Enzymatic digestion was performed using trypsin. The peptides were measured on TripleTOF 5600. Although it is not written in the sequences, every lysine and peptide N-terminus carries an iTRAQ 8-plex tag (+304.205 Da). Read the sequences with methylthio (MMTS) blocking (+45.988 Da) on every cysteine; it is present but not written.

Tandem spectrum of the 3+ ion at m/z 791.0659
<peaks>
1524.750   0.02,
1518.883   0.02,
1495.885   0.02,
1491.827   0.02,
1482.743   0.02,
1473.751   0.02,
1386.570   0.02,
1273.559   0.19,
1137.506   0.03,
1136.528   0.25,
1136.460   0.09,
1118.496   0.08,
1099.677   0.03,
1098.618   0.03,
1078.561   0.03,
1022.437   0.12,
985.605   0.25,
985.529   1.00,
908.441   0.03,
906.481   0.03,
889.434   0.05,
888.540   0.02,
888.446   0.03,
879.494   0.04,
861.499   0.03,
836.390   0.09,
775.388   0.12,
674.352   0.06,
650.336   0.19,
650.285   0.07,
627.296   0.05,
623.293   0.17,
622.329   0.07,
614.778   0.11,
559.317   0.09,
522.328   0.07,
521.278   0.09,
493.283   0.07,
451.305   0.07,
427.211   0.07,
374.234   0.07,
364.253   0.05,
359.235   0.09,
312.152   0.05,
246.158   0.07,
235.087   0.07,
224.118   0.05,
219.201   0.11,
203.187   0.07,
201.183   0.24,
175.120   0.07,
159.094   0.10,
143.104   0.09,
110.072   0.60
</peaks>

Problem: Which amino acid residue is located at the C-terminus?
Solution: R (arginine).

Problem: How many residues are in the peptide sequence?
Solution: Residue count: 18.

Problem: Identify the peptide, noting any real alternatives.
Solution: SEEWADNHLPLTDAELAR
Probability correct: 99%
Also possible: nothing close

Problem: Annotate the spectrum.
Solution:
110.07  imm(H)
159.09  imm(W)
175.12  y1
246.16  y2
359.24  y3
364.25  a1
493.28  a2
521.28  b2
559.32  y5
622.33  a3
627.30  internal PLTDAE
650.34  b3
674.35  y6
775.39  y7
889.43  b5-H2O
985.53  y9
1098.62  y10
1118.50  b7-H2O
1136.53  b7
1273.56  b8

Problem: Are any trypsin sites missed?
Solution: Missed sites: 0.

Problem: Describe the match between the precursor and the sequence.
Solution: Error in ppm: 0.0 (calculated m/z 791.0659).

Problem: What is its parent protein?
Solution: Perilipin-3 (PLIN3, O60664), residues 196 to 213.

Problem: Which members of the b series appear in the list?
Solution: b2, b3, b7 and b8.